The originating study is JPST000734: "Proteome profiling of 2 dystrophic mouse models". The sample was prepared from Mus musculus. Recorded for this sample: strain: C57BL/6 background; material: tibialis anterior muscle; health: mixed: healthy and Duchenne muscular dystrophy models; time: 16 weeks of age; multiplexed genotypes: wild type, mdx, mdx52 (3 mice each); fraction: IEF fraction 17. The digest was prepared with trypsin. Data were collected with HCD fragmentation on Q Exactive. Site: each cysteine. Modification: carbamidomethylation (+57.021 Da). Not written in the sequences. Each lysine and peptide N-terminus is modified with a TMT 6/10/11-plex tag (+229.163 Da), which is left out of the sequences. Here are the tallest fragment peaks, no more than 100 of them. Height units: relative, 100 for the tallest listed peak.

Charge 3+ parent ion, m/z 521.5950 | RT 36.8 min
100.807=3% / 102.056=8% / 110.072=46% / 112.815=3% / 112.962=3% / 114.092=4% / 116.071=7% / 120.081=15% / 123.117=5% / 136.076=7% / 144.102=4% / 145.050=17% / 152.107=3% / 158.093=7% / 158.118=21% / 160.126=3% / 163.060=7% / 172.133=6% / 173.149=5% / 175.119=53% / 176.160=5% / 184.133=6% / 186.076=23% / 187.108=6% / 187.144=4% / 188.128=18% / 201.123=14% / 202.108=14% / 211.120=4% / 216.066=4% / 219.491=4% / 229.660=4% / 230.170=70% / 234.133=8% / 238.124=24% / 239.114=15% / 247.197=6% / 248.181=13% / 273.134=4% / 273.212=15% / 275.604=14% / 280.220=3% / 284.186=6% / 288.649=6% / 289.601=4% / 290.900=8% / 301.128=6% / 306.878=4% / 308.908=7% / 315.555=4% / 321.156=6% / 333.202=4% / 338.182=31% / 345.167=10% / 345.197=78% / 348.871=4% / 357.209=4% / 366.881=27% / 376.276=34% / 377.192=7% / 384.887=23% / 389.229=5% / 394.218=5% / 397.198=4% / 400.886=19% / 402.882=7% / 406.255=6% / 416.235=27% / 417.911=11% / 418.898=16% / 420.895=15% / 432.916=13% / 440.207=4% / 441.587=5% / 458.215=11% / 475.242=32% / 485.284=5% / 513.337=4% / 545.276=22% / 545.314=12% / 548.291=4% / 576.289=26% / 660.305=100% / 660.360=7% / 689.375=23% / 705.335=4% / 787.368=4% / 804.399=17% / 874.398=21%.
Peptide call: DAEDVDLTHYR, probability 99%
Mods: only the fixed ones
Molecular formula: C64[13C]4H104N17[15N]O24
Mass error: +3.6 ppm
Intensity explained: 54%
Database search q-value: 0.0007
Protein: Protein phosphatase 1 regulatory subunit 7 (Ppp1r7, Q3UM45)
Measured neutral mass: 1561.763 Da
Peak identities: 175.119 y1+; 338.182 y2+; 475.242 y3+; 238.124 y3++; 576.289 y4+; 288.649 y4++; 689.375 y5+; 804.399 y6+; 345.197 b1+; 416.235 b2+; 545.276 b3+; 660.305 b4+; 874.398 b6+; 158.093 y1-NH3+; 321.156 y2-NH3+; 458.215 y3-NH3+; 787.368 y6-NH3+; 211.120 int TH-CO; 239.114 int TH; 273.134 int HY-CO; 301.128 int HY; 102.056 imm(E); 110.072 imm(H); 136.076 imm(Y); 230.170 tag ion